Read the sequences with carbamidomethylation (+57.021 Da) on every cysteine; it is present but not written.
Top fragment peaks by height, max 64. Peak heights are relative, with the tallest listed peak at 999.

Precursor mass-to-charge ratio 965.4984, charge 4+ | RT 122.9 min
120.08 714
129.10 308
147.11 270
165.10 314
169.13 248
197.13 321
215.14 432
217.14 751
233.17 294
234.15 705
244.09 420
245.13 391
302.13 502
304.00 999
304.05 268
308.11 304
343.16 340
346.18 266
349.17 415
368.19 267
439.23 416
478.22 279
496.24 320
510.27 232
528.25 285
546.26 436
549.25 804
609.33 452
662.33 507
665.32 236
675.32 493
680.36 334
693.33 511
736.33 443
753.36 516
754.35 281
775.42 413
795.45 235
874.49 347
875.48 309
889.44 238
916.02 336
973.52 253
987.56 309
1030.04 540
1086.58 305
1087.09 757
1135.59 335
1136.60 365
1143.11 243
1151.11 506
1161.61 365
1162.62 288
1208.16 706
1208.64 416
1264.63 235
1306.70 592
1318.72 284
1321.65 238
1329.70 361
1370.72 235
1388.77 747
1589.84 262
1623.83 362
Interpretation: MLTEAFPVGNAANELEINDLQSIASDKIVLLAEDSK - firm
Molecular formula: C168H276N42O59S; Mass error: +0.9 ppm; Bond coverage: 17 of 35; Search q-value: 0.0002; Precursor neutral mass: 3857.964 Da; Order taken from the database: M1-L2, E4-A5, P7-V8, G9-L15, E16-I17, N18-I23, A24-K27
Marked peaks:
147.11 → y1
234.15 → y2
349.17 → y3
478.22 → y4
549.25 → y5
662.33 → y6
775.42 → y7
874.49 → y8
987.56 → y9
1388.77 → y13
1030.04 → y19++
1151.11 → y21++
245.13 → b2
346.18 → b3
546.26 → b5
693.33 → b6
889.44 → b8
129.10 → y1-H2O
528.25 → b5-H2O
675.32 → b6-H2O
217.14 → a2
302.13 → internal TEA
343.16 → internal IND
368.19 → internal PVGN
439.23 → internal PVGNA
510.27 → internal PVGNAA
120.08 → imm F

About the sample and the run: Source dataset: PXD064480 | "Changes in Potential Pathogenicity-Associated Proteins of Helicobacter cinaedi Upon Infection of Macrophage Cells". The sample material stems from Helicobacter cinaedi CCUG 18818 = ATCC BAA-847. Sample details: strain: ATCC BAA-847. Proteolysis was carried out with trypsin. Acquisition instrument: Q Exactive HF.